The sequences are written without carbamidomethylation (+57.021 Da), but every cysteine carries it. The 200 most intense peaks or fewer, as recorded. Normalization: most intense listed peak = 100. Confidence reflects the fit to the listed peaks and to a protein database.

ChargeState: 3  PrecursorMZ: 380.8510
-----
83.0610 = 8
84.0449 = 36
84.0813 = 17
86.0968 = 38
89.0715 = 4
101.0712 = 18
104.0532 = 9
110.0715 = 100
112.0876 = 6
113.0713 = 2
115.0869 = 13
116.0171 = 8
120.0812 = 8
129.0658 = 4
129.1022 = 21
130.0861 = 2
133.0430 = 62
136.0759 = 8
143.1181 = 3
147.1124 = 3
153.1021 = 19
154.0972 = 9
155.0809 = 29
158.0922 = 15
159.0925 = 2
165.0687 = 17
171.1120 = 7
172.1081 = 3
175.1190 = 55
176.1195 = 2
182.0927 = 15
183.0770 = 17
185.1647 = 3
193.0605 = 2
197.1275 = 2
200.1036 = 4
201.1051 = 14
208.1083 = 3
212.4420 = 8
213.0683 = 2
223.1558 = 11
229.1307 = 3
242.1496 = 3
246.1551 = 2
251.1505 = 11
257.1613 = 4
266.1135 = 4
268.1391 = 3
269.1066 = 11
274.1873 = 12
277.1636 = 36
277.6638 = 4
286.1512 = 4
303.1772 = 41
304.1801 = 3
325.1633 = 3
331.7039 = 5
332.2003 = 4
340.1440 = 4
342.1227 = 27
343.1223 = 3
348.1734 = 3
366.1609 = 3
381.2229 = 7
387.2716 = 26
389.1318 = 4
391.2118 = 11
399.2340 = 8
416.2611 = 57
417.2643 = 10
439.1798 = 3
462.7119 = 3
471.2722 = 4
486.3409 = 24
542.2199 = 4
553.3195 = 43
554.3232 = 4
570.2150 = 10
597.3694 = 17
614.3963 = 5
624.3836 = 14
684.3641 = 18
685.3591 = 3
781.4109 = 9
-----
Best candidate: QACPMHLGAR
Conf.: confident, 99%
Chemical formula: C46H77N17O13S2 | Bonds covered: 8 of 9 | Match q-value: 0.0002 | Protein match: Glutathione S-transferase (HYPDE_33388, N0BDZ6)
What each peak is:
84.04  imm(Q-NH3)
86.10  imm(L/I)
101.07  a1
104.05  imm(M)
110.07  imm(H)
112.09  imm(R-NH3)
129.07  int(GA)
133.04  imm(C(cam))
143.12  int(LG-CO)
158.09  y1-NH3
171.11  int(LG)
172.11  a2
175.12  y1
182.09  b2-H2O
183.08  b2-NH3
200.10  b2
223.16  int(HL-CO)
229.13  y2-NH3
242.15  int(LGA)
246.16  y2
251.15  int(HL)
269.11  int(MH)
277.16  y5^2
277.66  y5^2 13C
286.15  y3-NH3
303.18  y3
304.18  y3 13C
342.12  b3-H2O
343.12  b3-H2O 13C
366.16  int(PMH)
389.13  int(CPM)
391.21  y7^2
399.23  y4-NH3
416.26  y4
417.26  y4 13C
439.18  b4-H2O
462.71  y8-NH3^2
553.32  y5
554.32  y5 13C
570.22  b5-H2O
684.36  y6
781.41  y7

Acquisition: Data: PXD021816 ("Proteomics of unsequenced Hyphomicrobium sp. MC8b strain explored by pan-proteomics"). Organism of origin: Hyphomicrobium sp. MC8b. Recorded for this sample: strain: MC8b; material: cells; medium: mineral minimal medium; time: exponential phase; genome: PRJEB40967. The protease used was trypsin. The instrument in this experiment was Q Exactive HF.